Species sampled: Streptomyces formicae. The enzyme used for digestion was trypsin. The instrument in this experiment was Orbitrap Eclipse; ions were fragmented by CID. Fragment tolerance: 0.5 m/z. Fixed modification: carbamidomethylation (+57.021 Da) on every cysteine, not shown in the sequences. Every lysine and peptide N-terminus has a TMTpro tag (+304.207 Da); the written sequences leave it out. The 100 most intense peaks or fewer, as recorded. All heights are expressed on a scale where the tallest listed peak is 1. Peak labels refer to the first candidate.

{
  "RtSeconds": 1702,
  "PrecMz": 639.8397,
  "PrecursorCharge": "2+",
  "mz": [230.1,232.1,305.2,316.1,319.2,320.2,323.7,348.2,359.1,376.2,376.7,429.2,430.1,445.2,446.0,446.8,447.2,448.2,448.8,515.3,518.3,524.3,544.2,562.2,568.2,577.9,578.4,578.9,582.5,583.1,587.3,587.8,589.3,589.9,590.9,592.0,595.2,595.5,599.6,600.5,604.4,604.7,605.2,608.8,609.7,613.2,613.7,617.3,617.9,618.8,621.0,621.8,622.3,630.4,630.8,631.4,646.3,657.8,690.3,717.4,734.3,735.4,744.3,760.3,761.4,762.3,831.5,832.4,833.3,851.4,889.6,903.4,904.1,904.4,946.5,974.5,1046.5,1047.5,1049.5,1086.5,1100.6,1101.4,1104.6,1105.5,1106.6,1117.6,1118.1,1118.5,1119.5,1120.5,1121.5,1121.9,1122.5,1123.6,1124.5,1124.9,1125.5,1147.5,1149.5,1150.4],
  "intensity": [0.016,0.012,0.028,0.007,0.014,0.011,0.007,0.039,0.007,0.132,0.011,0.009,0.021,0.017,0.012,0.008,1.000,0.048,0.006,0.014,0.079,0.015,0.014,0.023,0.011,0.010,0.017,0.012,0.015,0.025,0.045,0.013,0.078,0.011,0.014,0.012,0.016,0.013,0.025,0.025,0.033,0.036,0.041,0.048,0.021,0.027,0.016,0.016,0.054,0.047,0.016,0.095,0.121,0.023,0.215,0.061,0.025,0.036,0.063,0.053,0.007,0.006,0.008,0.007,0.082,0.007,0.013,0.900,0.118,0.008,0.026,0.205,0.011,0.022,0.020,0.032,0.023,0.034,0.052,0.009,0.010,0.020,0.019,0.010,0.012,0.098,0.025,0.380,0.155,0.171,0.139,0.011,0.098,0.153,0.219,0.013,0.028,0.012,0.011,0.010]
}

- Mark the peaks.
  y6 (562.2) | y8 (690.3) | y9 (761.4) | y11 (903.4) | b1 (376.2) | b3 (518.3) | b4 (589.3) | b5 (646.3) | b6 (717.4) | b8 (889.6) | b9 (946.5) | b10 (1047.5) | y5-NH3 (430.1) | a1 (348.2) | y5 or b2 (447.2) | y10 or b7 (832.4) | precursor-H2O^2+ (630.8) | y9 M+1 (762.3)

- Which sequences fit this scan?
  AAAAGADGGTGR 0.99

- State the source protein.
  Oxidoreductase, N-terminal:Oxidoreductase, C-terminal (KY5_0713, A0A291Q1X2), residues 317 to 328.

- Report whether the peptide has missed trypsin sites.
  No site was missed.